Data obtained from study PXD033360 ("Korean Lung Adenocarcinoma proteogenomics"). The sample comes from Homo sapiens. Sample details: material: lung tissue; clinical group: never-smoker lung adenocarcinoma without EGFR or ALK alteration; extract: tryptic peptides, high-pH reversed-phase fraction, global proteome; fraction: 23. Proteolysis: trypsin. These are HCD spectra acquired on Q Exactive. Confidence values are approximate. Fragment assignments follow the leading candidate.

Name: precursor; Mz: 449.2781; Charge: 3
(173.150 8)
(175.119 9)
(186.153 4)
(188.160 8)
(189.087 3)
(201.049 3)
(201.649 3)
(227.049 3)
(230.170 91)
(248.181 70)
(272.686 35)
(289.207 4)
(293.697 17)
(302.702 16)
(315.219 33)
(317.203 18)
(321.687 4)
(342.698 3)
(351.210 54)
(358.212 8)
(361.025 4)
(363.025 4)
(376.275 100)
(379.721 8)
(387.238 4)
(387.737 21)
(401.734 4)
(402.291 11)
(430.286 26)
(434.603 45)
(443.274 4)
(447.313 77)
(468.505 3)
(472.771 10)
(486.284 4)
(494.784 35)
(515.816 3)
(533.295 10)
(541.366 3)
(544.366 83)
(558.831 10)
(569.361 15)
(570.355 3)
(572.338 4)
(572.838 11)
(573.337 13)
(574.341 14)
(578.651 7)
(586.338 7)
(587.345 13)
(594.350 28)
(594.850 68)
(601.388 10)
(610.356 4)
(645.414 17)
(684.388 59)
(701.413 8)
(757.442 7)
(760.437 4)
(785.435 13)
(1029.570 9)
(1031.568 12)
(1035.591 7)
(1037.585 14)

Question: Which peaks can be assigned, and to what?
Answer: 376.275 y1 +K(tmt) | 447.313 y2 +A | 544.366 y3 +P | 272.686 y3^2+ | 645.414 y4 +T | 760.437 y5 +D | 317.203 b1 +(tmt)-S | 430.286 b2 +I | 293.697 b3^2+ +R | 701.413 b4 +D | 351.210 b4^2+ | 401.734 b5^2+ +T | 569.361 b3-NH3 | 684.388 b4-NH3 | 342.698 b4-NH3^2+ | 785.435 b5-NH3 | 289.207 a1 | 402.291 a2 | 443.274 precursor-H2O^3+ | 230.170 tag ion

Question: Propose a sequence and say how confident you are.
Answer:
1) (tmt)-SIRDTPAK(tmt), probability 99%

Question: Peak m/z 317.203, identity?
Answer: m/z 317.203: b1, the first residue (S), charge 1+.